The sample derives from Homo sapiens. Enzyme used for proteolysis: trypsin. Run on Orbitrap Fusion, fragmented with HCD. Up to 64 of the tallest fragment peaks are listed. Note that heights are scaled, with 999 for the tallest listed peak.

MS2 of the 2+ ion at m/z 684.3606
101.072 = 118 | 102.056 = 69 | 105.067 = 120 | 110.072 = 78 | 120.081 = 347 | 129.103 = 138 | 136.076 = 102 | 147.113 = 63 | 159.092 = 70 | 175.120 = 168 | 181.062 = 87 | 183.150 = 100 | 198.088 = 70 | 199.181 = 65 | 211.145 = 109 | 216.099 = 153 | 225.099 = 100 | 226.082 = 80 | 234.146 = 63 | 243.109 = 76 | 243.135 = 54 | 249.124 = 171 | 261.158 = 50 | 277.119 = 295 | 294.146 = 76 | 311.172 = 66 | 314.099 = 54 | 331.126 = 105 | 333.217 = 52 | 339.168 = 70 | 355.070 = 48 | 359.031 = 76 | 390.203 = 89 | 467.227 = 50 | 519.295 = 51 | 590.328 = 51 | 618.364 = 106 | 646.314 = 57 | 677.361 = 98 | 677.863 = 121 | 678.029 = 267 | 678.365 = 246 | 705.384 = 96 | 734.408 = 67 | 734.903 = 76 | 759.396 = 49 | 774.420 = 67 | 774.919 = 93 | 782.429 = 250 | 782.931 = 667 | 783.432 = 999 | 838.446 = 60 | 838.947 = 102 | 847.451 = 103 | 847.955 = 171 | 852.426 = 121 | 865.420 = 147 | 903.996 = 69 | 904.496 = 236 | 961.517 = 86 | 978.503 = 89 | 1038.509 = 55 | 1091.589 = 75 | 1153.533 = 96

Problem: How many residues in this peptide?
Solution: Peptide length = 11 residues.

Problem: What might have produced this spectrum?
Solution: FELLC[Carbamidomethyl]SPLFNK
Posterior probability: 0.99

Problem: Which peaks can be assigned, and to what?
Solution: y1+ (147.113) | y2+ (261.158) | y5+ (618.364) | y6+ (705.384) | y7+ (865.420) | y8+ (978.503) | y9+ (1091.589) | b2+ (277.119) | b3+ (390.203) | y1-H2O+ (129.103) | a2+ (249.124) | E immonium (102.056) | F immonium (120.081)

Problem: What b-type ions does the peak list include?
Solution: b2 and b3.

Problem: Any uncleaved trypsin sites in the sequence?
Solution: None were missed.